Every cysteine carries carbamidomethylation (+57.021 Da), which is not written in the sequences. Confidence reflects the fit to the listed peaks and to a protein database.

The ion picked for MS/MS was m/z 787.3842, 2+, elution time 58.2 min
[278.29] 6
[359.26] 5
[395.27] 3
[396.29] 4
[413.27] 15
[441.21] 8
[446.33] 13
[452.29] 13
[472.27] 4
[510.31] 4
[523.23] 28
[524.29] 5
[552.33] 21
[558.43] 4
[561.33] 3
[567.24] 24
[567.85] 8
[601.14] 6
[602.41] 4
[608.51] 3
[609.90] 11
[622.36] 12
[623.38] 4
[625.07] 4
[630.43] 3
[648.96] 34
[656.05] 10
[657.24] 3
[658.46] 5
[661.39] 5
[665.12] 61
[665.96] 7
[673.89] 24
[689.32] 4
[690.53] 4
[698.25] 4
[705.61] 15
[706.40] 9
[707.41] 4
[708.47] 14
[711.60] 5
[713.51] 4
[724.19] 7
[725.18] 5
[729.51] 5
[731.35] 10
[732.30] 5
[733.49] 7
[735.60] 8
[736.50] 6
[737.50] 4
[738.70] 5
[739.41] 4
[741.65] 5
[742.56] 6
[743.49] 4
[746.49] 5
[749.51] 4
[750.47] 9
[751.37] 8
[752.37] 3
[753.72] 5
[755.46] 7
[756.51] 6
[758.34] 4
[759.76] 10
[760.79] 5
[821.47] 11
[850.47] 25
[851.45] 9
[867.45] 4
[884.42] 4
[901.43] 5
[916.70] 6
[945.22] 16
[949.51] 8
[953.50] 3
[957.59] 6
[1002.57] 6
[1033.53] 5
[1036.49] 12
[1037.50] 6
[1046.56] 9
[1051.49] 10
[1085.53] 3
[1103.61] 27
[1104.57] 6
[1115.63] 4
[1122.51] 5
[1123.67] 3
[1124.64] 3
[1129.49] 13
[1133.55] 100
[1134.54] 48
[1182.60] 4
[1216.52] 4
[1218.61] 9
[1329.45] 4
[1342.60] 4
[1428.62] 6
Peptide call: GGYYPSVDLVAGYGR
ID confidence: confident
Close rivals: -
Modified residues: none; Calculated mass: 1572.7573 Da; Protein match: Agglutination protein (tolC, Q88EE6); Protein positions: 58-72; Taxon: Pseudomonas putida
Peak assignments: y3 (395.27), b4 (441.21), y4 (452.29), y5 (523.23), y5 M+1 (524.29), y11++ (567.24), y6 (622.36), y6 M+1 (623.38), y12++ (648.96), y8 (850.47), y8 M+1 (851.45), y9 (949.51), b10-H2O (1033.53), y10 (1036.49), y10 M+1 (1037.50), b10 (1051.49), y11-H2O (1115.63), b11 (1122.51), b11 M+1 (1123.67), y11 (1133.55), y11 M+1 (1134.54), b13 (1342.60)

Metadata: Taxonomy: Pseudomonas putida KT2440. Sample conditions: strain: KT2440; material: soluble cell lysate, Ni-Sepharose eluate; treatment: His6-PhaF bait pull-down; medium: M63 nitrogen-limited minimal medium with 15 mM sodium octanoate; time: 24 hours; extract: Ni-Sepharose affinity elution. Digest: trypsin. Note that the data were acquired on LTQ Orbitrap Velos with CID fragmentation. Fragments were measured at unit resolution, so match them within 0.5 m/z.